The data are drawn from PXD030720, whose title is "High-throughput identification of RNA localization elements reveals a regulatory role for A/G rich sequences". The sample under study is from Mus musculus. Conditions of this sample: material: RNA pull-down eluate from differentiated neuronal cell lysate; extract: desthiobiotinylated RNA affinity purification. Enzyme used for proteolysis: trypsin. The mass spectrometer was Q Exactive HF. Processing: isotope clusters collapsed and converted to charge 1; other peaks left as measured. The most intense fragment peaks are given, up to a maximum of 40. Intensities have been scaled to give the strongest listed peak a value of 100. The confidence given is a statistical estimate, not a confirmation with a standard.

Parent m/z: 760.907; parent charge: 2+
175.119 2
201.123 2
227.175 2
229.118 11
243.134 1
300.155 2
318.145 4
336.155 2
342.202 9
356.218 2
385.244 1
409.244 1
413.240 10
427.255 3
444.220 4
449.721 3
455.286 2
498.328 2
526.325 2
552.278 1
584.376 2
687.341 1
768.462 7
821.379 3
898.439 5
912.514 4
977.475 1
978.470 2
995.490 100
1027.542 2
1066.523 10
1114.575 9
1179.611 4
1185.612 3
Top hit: VEILAPPNGSVPGDR (prob. 99%)
Elemental formula: C66H109N19O22
Share of listed intensity explained: 77%
Bonds covered: 8 of 14
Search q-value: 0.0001
Protein match: Aminoacyl tRNA synthase complex-interacting multifunctional protein 1 (Aimp1, P31230)
Taxon: Mus musculus
Observed mass: 1519.799 Da
Stretches of unproven order: V1-E2, P7-N8, G9-V11, P12-D14
Ions assigned:
m/z 175.119: y1
m/z 444.220: y4
m/z 687.341: y7
m/z 898.439: y9
m/z 449.721: y9++
m/z 995.490: y10
m/z 1066.523: y11
m/z 1179.611: y12
m/z 229.118: b2
m/z 342.202: b3
m/z 455.286: b4
m/z 526.325: b5
m/z 977.475: y10-H2O
m/z 978.470: y10-NH3
m/z 201.123: a2
m/z 498.328: a5
m/z 227.175: int. IL
m/z 243.134: int. EI
m/z 356.218: int. EIL
m/z 427.255: int. EILA
m/z 552.278: int. PPNGSV